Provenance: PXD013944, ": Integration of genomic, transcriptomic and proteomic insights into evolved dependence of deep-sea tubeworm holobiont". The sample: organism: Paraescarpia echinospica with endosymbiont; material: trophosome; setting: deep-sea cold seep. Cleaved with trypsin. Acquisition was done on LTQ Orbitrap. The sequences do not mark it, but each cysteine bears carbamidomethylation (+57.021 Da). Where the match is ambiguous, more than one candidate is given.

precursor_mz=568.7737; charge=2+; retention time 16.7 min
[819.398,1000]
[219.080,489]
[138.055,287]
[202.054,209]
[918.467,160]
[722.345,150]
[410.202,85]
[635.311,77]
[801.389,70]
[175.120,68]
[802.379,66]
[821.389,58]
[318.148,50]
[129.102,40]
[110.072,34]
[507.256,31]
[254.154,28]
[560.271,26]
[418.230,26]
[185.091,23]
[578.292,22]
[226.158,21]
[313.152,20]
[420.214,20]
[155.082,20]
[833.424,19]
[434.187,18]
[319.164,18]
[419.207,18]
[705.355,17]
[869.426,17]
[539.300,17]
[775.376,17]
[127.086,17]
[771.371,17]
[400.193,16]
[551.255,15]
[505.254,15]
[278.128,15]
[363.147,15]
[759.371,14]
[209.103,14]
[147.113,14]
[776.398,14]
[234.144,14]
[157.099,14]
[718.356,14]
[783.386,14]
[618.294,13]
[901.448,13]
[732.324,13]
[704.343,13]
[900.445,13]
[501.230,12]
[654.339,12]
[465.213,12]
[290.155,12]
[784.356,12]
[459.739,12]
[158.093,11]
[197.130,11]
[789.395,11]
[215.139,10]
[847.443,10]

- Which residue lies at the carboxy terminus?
  Arginine (R).

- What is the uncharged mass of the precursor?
  With 1.00728 as the proton mass, (m/z − 1.00728) × 2 = 1135.533 Da.

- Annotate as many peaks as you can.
  175.12 is y1; 507.26 is y5; 578.29 is y6; 635.31 is y7; 722.35 is y8; 819.40 is y9; 410.20 is y9(2+); 918.47 is y10; 459.74 is y10(2+); 219.08 is b2; 318.15 is b3; 158.09 is y1-NH3; 801.39 is y9-H2O; 802.38 is y9-NH3; 901.45 is y10-NH3; 155.08 is b2-CH4SO; 290.16 is a3; 157.10 is int. PS-CO; 185.09 is int. PS; 197.13 is int. VP; 313.15 is int. PSGA; 501.23 is int. PSGAST

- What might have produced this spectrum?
  AM[Oxidation]VPSGASTGSR
Estimated probability: 0.99
Not ruled out: none

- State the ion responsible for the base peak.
  The annotation at m/z 819.398 is y9, which stands for the last 9 residues (PSGASTGSR), charge 1+.

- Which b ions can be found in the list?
  b2 and b3.

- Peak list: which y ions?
  y1, y5, y6, y7, y8, y9 and y10.